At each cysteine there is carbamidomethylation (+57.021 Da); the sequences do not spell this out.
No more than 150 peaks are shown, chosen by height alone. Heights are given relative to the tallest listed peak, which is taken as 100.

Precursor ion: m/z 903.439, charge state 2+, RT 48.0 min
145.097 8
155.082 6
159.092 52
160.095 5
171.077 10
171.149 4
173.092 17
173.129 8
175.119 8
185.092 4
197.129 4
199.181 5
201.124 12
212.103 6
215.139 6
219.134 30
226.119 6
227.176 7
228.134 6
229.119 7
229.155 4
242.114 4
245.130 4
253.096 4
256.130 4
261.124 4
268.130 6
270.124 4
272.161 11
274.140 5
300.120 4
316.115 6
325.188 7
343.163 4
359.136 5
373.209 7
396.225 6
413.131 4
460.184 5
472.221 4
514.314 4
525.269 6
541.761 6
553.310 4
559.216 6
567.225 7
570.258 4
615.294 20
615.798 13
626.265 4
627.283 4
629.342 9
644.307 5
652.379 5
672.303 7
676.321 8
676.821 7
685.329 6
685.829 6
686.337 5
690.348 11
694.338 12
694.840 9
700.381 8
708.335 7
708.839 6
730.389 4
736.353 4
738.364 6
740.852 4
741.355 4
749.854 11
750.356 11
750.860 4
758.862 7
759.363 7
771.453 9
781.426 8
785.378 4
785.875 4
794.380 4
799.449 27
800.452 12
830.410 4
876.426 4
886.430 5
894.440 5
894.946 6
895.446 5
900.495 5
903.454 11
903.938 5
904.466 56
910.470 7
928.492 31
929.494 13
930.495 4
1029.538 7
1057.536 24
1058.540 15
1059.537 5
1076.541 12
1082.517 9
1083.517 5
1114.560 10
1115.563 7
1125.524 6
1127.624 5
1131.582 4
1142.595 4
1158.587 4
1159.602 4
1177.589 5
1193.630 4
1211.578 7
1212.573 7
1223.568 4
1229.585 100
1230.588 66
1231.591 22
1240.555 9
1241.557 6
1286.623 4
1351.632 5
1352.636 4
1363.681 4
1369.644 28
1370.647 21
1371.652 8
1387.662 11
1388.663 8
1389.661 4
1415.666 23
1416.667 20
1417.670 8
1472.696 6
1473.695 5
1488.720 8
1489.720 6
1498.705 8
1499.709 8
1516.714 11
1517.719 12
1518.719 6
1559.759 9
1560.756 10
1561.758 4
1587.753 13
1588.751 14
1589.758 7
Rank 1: FPLRDAVEEGDWTATV
Chance of being right: 0.99
Lower-ranked matches: -
Mods: none
Chemical formula: C81H120N20O27
Matched intensity: 63%
Bond coverage: 12 of 15
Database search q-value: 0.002
Source protein: Protein-glutamine gamma-glutamyltransferase 2 (TGM2, P21980)
Protein's organism: Homo sapiens
Precursor neutral mass: 1804.863 Da
Cleavage: one end was not made by the enzyme
Order taken from the database: F1-P2, L3-R4, T15-V16
Assigned peaks: 1229.585 b11+; 1230.588 b11+ isotope; 159.092 Imm-W; 928.492 b8+; 219.134 y2+; 799.449 b7+; 1057.536 b9+; 1415.666 b12+; 1231.591 b11+ 2nd isotope; 615.294 b11++; 1416.667 b12+ isotope; 173.092 internal TA; 1058.540 b9+ isotope; 1588.751 b14+ isotope; 929.494 b8+ isotope; 1587.753 b14+; 615.798 b11++ isotope; 201.124 y2-H2O+; 800.452 b7+ isotope; 1517.719 b13+ isotope; 272.161 y3-H2O+; 749.854 b13-H2O++; 1387.662 a12+; 1516.714 b13+; 750.356 b13-H2O++ isotope; 1560.756 a14+ isotope; 1114.560 b10+; 771.453 a7+; 1559.759 a14+; 629.342 b5+; 1498.705 b13-H2O+; 1488.720 a13+; 1388.663 a12+ isotope; 1499.709 b13-H2O+ isotope; 145.097 internal TA-CO; 700.381 b6+; 1417.670 b12+ 2nd isotope; 708.335 b12++; 1212.573 b11-H2O+ isotope; 758.862 b13++; 1115.563 b10+ isotope; 229.119 internal VE; 373.209 y4-H2O+; 759.363 b13++ isotope; 1211.578 b11-H2O+; 1029.538 a9+; 1589.758 b14+ 2nd isotope; 1489.720 a13+ isotope; 155.082 internal TA-H2O; 894.946 p-H2O++ isotope; 1518.719 b13+ 2nd isotope; 316.115 internal EEG; 708.839 b12++ isotope; 652.379 internal PLRDAV; 1059.537 b9+ 2nd isotope; 900.495 a8+; 274.140 internal TAT; 160.095 Imm-W isotope; 894.440 p-H2O++; 895.446 p-H2O++ 2nd isotope; 359.136 internal GDW; 460.184 internal GDWT; 785.378 b14-H2O++; 785.875 b14-H2O++ isotope; 256.130 internal TAT-H2O; 1561.758 a14+ 2nd isotope; 514.314 b4+; 245.130 b2+; 930.495 b8+ 2nd isotope; 553.310 internal PLRDA; 794.380 b14++; 750.860 b13-H2O++ 2nd isotope; 1389.661 a12+ 2nd isotope

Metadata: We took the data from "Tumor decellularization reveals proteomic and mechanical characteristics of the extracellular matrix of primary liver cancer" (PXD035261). The sample was taken from Homo sapiens. Digestion enzyme: trypsin. Instrument = Orbitrap Fusion Lumos; fragmentation = HCD.